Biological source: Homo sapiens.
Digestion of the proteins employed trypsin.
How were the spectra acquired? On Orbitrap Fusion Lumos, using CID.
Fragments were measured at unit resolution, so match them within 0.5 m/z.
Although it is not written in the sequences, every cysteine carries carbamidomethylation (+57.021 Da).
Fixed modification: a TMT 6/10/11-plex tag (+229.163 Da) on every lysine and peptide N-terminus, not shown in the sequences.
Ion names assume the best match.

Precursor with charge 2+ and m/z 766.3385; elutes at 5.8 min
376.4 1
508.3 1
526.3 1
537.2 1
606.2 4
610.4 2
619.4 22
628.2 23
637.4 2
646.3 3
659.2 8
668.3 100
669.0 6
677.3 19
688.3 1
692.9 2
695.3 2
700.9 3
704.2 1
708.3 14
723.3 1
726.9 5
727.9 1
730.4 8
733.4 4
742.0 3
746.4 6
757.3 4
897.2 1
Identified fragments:
- b3-H3PO4, 537.2
- b4-H3PO4, 704.2
- y4, 730.4
- p-H2O^2, 757.3
Ranked matches:
* S[+79.9663]AS[+79.9663]S[+79.9663]PRTK - moderate
Precursor neutral mass: 1530.662 Da